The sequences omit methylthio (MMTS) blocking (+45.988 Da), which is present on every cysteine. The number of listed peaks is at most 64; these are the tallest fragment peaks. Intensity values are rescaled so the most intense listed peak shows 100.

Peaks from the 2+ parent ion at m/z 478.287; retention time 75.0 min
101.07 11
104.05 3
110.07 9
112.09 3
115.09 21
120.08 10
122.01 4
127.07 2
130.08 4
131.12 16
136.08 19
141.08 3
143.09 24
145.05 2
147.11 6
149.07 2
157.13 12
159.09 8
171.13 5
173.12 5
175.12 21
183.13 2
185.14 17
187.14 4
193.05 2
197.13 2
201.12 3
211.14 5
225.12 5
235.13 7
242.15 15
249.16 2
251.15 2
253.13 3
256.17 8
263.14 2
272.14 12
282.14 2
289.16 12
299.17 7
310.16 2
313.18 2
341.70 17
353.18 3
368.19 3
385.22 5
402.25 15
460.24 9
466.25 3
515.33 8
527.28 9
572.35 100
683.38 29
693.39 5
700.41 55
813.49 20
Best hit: AALQGLLNR - 99%
Mods: none | Molecular formula: C41H74N14O12 | Bond coverage: 7 of 8 | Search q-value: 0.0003 | Source protein: Trifunctional enzyme subunit beta, mitochondrial (HADHB, A0A8V0YB71) | Protein's organism: Gallus gallus
Interpreted peaks:
y1	175.12
y2	289.16
y3	402.25
y4	515.33
y5	572.35
y6	700.41
y7	813.49
b3	256.17
y3-NH3	385.22
y6-NH3	683.38
a2	115.09
LQ internal	242.15
Q immonium	101.07
R-NH3 immonium	112.09

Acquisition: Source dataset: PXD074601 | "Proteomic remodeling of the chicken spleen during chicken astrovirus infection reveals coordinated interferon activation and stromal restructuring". Sample organism: Gallus gallus. Sample conditions: strain: specific-pathogen-free White Leghorn; material: spleen; time: 4 days post-infection. Peptides were produced with trypsin as the protease. Acquisition instrument: Q Exactive.